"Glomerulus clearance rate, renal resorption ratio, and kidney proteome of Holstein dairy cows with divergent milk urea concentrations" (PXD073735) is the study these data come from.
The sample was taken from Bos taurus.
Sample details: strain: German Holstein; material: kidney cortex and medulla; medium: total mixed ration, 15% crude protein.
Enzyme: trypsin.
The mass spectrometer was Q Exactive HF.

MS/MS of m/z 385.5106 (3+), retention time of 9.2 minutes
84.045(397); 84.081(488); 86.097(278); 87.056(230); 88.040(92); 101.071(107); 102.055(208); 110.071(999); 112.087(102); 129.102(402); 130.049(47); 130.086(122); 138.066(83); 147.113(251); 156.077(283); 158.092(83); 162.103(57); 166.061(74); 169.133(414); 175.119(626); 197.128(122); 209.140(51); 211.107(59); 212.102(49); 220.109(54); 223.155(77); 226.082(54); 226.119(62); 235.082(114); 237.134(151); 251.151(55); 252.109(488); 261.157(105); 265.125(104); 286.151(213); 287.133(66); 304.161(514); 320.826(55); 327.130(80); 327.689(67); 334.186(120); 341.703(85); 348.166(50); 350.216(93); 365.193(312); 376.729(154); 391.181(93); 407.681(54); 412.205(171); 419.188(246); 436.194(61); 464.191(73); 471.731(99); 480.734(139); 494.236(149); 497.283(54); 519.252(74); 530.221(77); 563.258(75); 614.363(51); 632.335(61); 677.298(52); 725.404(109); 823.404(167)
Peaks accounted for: E-H2O immonium (84.045), L/I immonium (86.097), a1 (87.056), D immonium (88.040), Q immonium (101.071), E immonium (102.055), H immonium (110.071), R-NH3 immonium (112.087), y1-NH3 (158.092), y1 (175.119), internal HI-CO (223.155), b2-NH3 (235.082), internal HI (251.151), b2 (252.109), y4-H2O^2+ (265.125), y2-H2O (286.151), y2-NH3 (287.133), y2 (304.161), b3-NH3 (348.166), b3 (365.193), y3 (419.188), b4 (494.236), y4-NH3 (530.221)
Candidate: NHIENQDER
Estimated confidence: firm, 99%
Chemical formula: C45H71N17O19 | Share of listed intensity explained: 53% | Protein match: Large ribosomal subunit protein mL37 (MRPL37, A4FUC0) | Residues: 145-153 | Organism: Bos taurus